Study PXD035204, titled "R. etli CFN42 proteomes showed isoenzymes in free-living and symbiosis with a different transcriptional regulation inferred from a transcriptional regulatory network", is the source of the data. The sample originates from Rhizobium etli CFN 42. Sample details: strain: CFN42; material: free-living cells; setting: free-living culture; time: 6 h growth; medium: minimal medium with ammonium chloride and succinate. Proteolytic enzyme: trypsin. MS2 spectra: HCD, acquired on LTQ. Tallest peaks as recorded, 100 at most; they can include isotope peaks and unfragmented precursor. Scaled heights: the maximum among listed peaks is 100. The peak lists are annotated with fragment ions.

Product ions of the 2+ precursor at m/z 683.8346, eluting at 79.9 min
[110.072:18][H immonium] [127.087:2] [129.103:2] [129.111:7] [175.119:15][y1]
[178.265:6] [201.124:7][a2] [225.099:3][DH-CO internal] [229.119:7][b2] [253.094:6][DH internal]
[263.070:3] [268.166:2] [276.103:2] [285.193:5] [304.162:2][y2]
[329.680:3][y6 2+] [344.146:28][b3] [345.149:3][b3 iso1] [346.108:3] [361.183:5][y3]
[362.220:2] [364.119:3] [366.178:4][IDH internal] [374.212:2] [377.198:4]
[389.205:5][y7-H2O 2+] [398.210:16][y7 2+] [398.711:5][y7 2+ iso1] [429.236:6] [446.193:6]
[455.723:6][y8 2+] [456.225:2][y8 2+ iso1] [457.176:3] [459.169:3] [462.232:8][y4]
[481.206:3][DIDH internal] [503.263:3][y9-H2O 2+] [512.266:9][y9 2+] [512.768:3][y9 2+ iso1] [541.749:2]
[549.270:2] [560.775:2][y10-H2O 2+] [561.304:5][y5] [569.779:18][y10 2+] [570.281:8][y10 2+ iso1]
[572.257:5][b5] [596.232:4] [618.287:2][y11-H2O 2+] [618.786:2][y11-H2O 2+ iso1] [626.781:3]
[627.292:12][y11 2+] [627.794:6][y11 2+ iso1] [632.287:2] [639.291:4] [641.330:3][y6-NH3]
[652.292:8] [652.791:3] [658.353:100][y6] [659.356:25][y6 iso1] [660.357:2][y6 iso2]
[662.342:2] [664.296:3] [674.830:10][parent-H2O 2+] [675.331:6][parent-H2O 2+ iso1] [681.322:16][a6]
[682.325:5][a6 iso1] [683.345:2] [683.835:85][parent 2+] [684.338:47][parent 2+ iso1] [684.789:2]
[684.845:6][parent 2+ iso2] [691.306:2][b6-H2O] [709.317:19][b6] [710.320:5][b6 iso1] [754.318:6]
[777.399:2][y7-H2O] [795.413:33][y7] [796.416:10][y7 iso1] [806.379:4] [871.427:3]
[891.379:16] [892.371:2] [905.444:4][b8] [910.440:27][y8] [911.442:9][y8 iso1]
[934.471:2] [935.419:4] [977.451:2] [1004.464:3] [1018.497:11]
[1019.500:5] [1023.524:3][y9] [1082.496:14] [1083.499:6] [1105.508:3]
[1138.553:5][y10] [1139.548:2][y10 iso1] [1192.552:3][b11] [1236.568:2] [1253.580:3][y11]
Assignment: LDDIDHPVTGER
Est. probability: 0.99
Chemical formula: C57H91N17O22
Monoisotopic mass: 1365.6525 Da
Precursor error: +1.6 ppm
Matched intensity: 79%
Cleavages seen: 11 of 11
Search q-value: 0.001
Species: Rhizobium etli
Order not fixed by the main ion series: none